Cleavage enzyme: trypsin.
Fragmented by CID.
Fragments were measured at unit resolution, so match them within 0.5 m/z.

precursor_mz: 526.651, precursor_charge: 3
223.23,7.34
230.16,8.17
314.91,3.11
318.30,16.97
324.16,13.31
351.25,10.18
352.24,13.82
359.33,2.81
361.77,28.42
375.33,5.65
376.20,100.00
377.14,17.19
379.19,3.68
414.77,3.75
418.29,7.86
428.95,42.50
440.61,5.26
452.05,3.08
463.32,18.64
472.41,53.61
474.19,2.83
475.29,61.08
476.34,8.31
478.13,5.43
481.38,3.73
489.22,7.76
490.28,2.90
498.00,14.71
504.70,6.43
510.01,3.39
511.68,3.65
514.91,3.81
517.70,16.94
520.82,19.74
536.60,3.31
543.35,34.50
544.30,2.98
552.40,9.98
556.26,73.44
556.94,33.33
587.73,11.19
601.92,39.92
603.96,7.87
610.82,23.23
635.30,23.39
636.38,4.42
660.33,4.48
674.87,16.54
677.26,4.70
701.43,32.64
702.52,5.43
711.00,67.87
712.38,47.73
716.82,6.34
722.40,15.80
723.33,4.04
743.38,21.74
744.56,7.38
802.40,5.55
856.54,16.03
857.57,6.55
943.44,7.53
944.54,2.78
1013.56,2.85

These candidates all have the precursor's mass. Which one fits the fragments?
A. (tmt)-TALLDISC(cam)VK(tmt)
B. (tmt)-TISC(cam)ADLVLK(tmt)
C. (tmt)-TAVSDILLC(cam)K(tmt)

A fits best.

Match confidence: 99%
Annotated peaks: y3(2+) (318.30), y4(2+) (361.77), y1 (376.20), y1+i (377.14), y5(2+) (418.29), b6(2+) (428.95), b7-H2O(2+) (463.32), b7(2+) (472.41), y2 (475.29), y2+i (476.34), parent-H2O(3+) (520.82), b8-H2O(2+) (543.35), b8(2+) (552.40), b9(2+) (601.92), y3 (635.30), y3+i (636.38), y4 (722.40), y4+i (723.33), b5 (743.38), b5+i (744.56), b6 (856.54), b6+i (857.57), b7 (943.44), b7+i (944.54)